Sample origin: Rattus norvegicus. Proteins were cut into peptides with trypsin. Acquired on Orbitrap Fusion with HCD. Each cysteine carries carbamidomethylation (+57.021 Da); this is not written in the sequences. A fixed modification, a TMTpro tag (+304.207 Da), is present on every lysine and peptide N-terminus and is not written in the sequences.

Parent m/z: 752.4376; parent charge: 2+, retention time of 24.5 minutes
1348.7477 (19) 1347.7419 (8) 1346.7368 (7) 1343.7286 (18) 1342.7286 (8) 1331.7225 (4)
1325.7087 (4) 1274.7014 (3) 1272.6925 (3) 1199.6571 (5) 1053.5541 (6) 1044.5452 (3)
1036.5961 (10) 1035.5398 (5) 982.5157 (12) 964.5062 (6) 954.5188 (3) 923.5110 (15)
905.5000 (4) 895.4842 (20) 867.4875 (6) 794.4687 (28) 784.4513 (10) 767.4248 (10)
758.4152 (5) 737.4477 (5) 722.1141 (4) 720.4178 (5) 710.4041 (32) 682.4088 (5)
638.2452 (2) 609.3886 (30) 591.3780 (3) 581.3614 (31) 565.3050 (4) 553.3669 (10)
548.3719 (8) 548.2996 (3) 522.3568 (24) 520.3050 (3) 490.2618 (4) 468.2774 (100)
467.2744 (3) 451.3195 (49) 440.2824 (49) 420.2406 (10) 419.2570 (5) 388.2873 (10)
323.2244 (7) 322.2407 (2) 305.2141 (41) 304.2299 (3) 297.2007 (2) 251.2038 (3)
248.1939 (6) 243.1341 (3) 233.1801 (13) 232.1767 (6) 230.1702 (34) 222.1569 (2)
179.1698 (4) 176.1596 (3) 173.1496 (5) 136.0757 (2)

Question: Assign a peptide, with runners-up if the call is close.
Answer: {"YIEGQSAK": "99%"}

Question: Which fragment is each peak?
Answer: b1 at 468.2774, y1 at 451.3195, a1 at 440.2824, intact tag at 305.2141, b3 at 710.4041, b2 at 581.3614, y3 at 609.3886, y5 at 794.4687, y2 at 522.3568, b5 at 895.4842, y6 at 923.5110, b6 at 982.5157, b4 at 767.4248, a2 at 553.3669, y7 at 1036.5961, a5 at 867.4875, b7 at 1053.5541, b6-18 at 964.5062, y4-17 at 720.4178, b7-18 at 1035.5398, a3 at 682.4088, y4 at 737.4477, y6-18 at 905.5000, a6 at 954.5188, int(IE) at 243.1341, y3-18 at 591.3780, Imm-Y at 136.0757

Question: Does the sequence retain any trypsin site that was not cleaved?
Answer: The peptide contains none.